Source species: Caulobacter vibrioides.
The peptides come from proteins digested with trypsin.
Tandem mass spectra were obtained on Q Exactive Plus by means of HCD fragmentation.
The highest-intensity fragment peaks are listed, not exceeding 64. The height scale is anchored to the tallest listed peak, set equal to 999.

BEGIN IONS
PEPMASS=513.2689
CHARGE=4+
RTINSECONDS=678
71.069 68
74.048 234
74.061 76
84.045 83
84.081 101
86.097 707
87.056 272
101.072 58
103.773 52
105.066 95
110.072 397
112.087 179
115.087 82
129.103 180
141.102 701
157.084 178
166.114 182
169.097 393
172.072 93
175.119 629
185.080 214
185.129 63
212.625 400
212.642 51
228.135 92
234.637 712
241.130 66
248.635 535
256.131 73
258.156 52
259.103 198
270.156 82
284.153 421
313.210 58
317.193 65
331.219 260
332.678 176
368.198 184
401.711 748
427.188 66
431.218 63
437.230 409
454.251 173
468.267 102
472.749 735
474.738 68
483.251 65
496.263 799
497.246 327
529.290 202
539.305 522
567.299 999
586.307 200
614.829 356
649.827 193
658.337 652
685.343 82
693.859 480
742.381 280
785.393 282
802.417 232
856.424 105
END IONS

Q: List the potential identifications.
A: TRTHAPASGNLAAPSSAERR
Certainty: very high, 99%

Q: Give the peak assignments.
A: a1 = 74.061, Imm-E-H2O = 84.045, Imm-L/I = 86.097, Imm-N = 87.056, Imm-H = 110.072, Imm-R-NH3 = 112.087, int. AP-CO = 141.102, y2(2+) = 166.114, int. AP = 169.097, int. GN = 172.072, y1 = 175.119, int. LA = 185.129, int. NL = 228.135, b2-NH3 = 241.130, b4(2+) = 248.635, int. PAS = 256.131, b2 = 258.156, int. SGN = 259.103, b5(2+) = 284.153, y2-H2O = 313.210, y2 = 331.219, b6(2+) = 332.678, b7(2+) = 368.198, y7(2+) = 401.711, b9-H2O(2+) = 431.218, y8(2+) = 437.230, a4 = 468.267, y9(2+) = 472.749, b4 = 496.263, b10(2+) = 497.246, y10(2+) = 529.290, a5 = 539.305, b5 = 567.299, y11(2+) = 586.307, y12(2+) = 614.829, y13-NH3(2+) = 649.827, y13(2+) = 658.337, y14-NH3(2+) = 685.343, y14(2+) = 693.859, y15(2+) = 742.381, y7-NH3 = 785.393, y7 = 802.417, y8-NH3 = 856.424